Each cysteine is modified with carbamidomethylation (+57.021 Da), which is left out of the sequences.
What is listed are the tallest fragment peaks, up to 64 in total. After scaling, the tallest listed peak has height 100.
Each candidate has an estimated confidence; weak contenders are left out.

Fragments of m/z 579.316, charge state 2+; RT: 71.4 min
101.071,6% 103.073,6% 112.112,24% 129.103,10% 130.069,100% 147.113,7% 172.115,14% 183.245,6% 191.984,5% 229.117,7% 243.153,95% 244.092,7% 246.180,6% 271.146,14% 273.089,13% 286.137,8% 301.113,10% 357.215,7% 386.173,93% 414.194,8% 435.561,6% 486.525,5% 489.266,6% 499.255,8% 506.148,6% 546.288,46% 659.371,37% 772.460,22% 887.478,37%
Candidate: [Delta:H(2)C(2)]-IMDLLGDQVK
Est. probability: 85%
Competing matches: none
Calculated monoisotopic mass: 1156.6162 Da; Intensity explained: 74%; Backbone bonds with an ion: 7 of 9; Species: Homo sapiens; Measured neutral mass: 1156.617 Da; Stretches of unproven order: I1-M2, D7-Q8
Peak labels: 243.15 -> a2; 386.17 -> b3; 546.29 -> y5; 887.48 -> y8; 659.37 -> y6; 112.11 -> a1; 772.46 -> y7; 271.15 -> b2; 129.10 -> y1-H2O; 301.11 -> int GDQ; 286.14 -> int LGD; 499.26 -> b4; 414.19 -> int LGDQ; 229.12 -> int DL; 244.09 -> int DQ; 357.22 -> y3-NH3; 147.11 -> y1; 246.18 -> y2; 101.07 -> imm(Q); 489.27 -> y4

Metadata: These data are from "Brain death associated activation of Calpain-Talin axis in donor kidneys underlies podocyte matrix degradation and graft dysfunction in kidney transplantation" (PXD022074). The sample analysed here came from Homo sapiens. For digestion, trypsin was used. Acquisition was done on Q Exactive HF.